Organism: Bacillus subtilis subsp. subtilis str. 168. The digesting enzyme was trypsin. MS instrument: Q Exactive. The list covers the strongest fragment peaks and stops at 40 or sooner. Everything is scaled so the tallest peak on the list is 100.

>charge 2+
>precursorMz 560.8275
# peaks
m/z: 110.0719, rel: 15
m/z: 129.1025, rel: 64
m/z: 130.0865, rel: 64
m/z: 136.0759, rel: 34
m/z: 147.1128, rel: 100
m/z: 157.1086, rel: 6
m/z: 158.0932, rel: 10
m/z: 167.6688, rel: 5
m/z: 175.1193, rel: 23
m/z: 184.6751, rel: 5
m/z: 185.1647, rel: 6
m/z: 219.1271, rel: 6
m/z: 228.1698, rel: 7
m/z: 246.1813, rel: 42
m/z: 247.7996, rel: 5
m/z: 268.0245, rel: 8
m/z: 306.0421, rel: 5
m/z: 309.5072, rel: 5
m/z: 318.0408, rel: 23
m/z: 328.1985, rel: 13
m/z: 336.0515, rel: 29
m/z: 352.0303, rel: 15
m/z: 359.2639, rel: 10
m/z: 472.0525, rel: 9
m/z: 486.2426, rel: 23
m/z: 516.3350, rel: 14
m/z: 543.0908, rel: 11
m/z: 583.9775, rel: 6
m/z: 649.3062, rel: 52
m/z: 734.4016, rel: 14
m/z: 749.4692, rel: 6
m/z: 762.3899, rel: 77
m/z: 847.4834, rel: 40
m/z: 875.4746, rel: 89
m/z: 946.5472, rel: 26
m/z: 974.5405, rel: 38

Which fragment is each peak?
147.1128 [y1 +K] | 246.1813 [y2 +V] | 359.2639 [y3 +L] | 486.2426 [b4] | 649.3062 [b5 +Y] | 762.3899 [b6 +L] | 875.4746 [b7 +L] | 974.5405 [b8 +V] | 129.1025 [y1-H2O] | 130.0865 [y1-NH3] | 228.1698 [y2-H2O] | 847.4834 [a7] | 946.5472 [a8] | 136.0759 [Imm-Y]

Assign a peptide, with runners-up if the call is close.
RNSQYLLVK
Conf.: confident

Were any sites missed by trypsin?
Uncut after R1; total 1.

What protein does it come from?
Putative ATP-dependent helicase YeeB (yeeB, O34469), residues 34 to 42.

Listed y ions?
y1, y2 and y3.